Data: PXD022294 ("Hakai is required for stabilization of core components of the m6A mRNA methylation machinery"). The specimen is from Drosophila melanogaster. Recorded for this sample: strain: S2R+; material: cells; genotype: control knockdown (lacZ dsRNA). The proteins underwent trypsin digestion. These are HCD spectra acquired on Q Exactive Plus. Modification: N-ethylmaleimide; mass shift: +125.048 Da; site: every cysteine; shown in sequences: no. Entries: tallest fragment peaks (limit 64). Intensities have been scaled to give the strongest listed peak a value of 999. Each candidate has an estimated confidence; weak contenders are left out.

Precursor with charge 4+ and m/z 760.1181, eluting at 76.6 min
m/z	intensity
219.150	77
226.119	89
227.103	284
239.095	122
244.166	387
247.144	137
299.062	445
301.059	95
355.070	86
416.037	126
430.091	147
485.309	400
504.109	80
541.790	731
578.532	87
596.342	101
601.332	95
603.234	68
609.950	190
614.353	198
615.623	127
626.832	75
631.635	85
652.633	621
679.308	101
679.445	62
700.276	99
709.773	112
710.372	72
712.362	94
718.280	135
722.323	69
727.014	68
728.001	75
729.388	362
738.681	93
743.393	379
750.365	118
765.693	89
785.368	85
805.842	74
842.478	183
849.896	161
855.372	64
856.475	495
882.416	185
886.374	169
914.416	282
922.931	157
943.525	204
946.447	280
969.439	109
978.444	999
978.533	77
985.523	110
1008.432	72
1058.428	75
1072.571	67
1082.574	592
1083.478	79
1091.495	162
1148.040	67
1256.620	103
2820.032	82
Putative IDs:
1. FVVHSHM[Oxidation]KHHPSEEEQPELEEPQLK (90%)
Formula: C133H201N37O43S
Precursor mass error: +1.1 ppm
Source protein: DNA replication licensing factor Mcm2 (Mcm2, P49735)
Residues: 663-687
Interpreted peaks:
219.150	77	a2
226.119	89	internal QP
227.103	284	internal PE
239.095	122	?
244.166	387	?
247.144	137	b2
299.062	445	?
301.059	95	?
355.070	86	?
416.037	126	?
430.091	147	?
485.309	400	y4
504.109	80	?
541.790	731	y9++
578.532	87	?
596.342	101	y5-H2O
601.332	95	?
603.234	68	?
609.950	190	b15+++
614.353	198	y5
615.623	127	?
626.832	75	?
631.635	85	?
652.633	621	b16+++
679.308	101	?
679.445	62	?
700.276	99	internal PSEEEQ
709.773	112	?
710.372	72	?
712.362	94	?
718.280	135	?
722.323	69	?
727.014	68	?
728.001	75	b18+++
729.388	362	?
738.681	93	?
743.393	379	y6
750.365	118	?
765.693	89	b19+++
785.368	85	b13++
805.842	74	?
842.478	183	?
849.896	161	b14++
855.372	64	?
856.475	495	y7
882.416	185	y15-H2O++
886.374	169	?
914.416	282	b15++
922.931	157	?
943.525	204	?
946.447	280	?
969.439	109	b16-H2O++
978.444	999	b16++
978.533	77	?
985.523	110	y8
1008.432	72	?
1058.428	75	?
1072.571	67	?
1082.574	592	y9
1083.478	79	?
1091.495	162	b18++
1148.040	67	b19++
1256.620	103	b10
2820.032	82	?
Likely co-fragmented peptide: GSDM[Oxidation]AHSALGDM[Oxidation]ETIQQSAAPK, charge 3, m/z 759.68; its peaks: y2 244.166, y6 601.332, y7 729.388, y8 842.478, b9 886.374, y9 943.525, b11 1058.428, y10 1072.571